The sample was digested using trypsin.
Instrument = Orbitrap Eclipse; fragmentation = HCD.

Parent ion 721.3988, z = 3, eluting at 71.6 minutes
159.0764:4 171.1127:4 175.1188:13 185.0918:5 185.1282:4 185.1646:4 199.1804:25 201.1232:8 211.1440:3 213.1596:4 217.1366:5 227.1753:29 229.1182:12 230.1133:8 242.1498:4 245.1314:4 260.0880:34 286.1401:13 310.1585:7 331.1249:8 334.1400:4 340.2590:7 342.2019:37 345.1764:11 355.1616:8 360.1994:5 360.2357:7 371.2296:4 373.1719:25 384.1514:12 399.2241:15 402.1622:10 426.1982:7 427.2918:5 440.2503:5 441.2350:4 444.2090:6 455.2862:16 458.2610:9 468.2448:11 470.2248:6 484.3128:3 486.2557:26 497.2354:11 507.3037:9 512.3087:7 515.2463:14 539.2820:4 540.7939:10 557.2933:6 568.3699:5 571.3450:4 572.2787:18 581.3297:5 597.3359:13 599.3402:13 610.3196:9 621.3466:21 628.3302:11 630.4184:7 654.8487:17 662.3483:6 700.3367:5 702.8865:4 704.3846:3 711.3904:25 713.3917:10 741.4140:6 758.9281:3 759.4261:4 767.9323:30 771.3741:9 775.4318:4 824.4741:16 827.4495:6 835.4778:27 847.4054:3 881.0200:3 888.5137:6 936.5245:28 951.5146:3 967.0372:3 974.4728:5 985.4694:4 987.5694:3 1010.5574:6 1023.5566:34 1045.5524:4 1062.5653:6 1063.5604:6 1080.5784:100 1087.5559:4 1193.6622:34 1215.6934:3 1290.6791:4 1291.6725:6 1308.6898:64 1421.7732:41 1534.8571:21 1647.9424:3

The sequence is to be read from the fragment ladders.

The precursor appears at m/z 721.3988 with charge 3+; its neutral mass is 2161.175 Da.

The y series is read from the C-terminus and starts from water plus a proton (19.018):
y1 175.1188: +156.1010 = R
y2 360.2357: +185.1169 = K(+57.02)
y3 507.3037: +147.0680 = F
y4 621.3466: +114.0429 = N
y6 835.4778: +214.1312 = possibly L/I + T (order not shown)
y7 936.5245: +101.0467 = T
y8 1023.5566: +87.0321 = S
y9 1080.5784: +57.0218 = G
y10 1193.6622: +113.0838 = L/I
y11 1308.6898: +115.0276 = D
y12 1421.7732: +113.0834 = L/I
y13 1534.8571: +113.0839 = L/I
y14 1647.9424: +113.0853 = L/I
Last y -> MH+ (whole peptide): 514.24 = an unread stretch

The b ladder begins at 1.007 (a proton) and is read from the N-terminus:
b? 230.1133: +229.1060 = possibly Q + T (order not shown)
b? 402.1622: +172.0489 = possibly D + G (order not shown)
b? 515.2463: +113.0841 = L/I
b? 628.3302: +113.0839 = L/I
b? 741.4140: +113.0838 = L/I

Partial sequence: <gap 229.1060><gap 172.0489>LLLLDLGST<gap 214.1312>NFK(cam)R. L is written for L/I.

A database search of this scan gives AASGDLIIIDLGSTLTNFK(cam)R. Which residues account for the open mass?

The gap of 229.1060 is AAS, calculated 229.106.
The gap of 172.0489 is GD, calculated 172.048.
The gap of 214.1312 is LT, calculated 214.132.
The peptide's calculated mass is 2161.174 Da.

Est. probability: 0.90
Peak assignments: 159.08 = int. AS, 171.11 = int. LG, 175.12 = y1, 199.18 = int. LI-CO, 201.12 = int. DL-CO, 227.18 = int. LI, 229.12 = int. DL, 230.11 = b3, 260.09 = int. SGD, 286.14 = int. GDL, 331.12 = int. ASGD, 340.26 = int. LII, 342.20 = int. DLI, 360.24 = y2, 373.17 = int. SGDL, 384.15 = b5-H2O, 399.22 = int. GDLI, 402.16 = b5, 455.29 = int. DLII, 497.24 = b6-H2O, 507.30 = y3, 515.25 = b6, 540.79 = y9++, 597.34 = y10++, 610.32 = b7-H2O, 621.35 = y4, 628.33 = b7, 654.85 = y11++, 704.38 = y5-H2O, 711.39 = y12++, 741.41 = b8, 758.93 = y13-H2O++, 759.43 = y13-NH3++, 767.93 = y13++, 824.47 = y14++, 835.48 = y6, 881.02 = y15++, 936.52 = y7, 951.51 = b10-H2O, 967.04 = y17++, 1010.56 = y18++, 1023.56 = y8, 1062.57 = y9-H2O, 1063.56 = y9-NH3, 1080.58 = y9, 1193.66 = y10, 1290.68 = y11-H2O, 1291.67 = y11-NH3, 1308.69 = y11, 1421.77 = y12, 1534.86 = y13, 1647.94 = y14